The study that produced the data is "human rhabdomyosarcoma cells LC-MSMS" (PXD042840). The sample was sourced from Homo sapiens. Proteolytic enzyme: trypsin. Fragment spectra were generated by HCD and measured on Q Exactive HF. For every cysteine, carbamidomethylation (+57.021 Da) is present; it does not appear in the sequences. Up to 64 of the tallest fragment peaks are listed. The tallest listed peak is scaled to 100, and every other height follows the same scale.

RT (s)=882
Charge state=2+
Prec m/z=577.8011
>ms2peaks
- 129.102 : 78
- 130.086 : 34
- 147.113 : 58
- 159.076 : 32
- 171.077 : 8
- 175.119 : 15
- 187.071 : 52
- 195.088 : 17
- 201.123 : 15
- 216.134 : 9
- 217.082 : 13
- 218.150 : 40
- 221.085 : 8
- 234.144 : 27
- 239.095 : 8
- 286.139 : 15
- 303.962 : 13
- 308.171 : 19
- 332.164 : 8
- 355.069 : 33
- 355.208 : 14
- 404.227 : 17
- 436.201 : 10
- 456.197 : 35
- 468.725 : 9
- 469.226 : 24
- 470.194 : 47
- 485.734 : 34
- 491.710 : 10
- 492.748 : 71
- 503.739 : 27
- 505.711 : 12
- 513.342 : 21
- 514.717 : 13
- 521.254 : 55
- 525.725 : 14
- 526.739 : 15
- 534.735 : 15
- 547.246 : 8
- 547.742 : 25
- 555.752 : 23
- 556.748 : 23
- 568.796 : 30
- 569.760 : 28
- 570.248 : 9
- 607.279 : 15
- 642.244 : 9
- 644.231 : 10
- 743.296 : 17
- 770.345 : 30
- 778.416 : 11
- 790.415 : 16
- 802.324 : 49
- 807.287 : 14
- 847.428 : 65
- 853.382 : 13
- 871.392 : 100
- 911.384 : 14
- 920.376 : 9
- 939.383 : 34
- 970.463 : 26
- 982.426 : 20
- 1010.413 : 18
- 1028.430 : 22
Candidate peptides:
1. IGHGGTLDSAAR (near certain, 99%)
Modified residues: none | Protein match: Pseudouridylate synthase TRUB1 (TRUB1, Q8WWH5) | Residues: 114-125 | Organism: Homo sapiens | Order not fixed by the main ion series: G5-D8, S9-A11
Ions assigned:
y10++	492.748
y9+	847.428
y11++	521.254
precursor-H2O++	568.796
b3+	308.171
y4+	404.227
y8+	790.415
y1+	175.119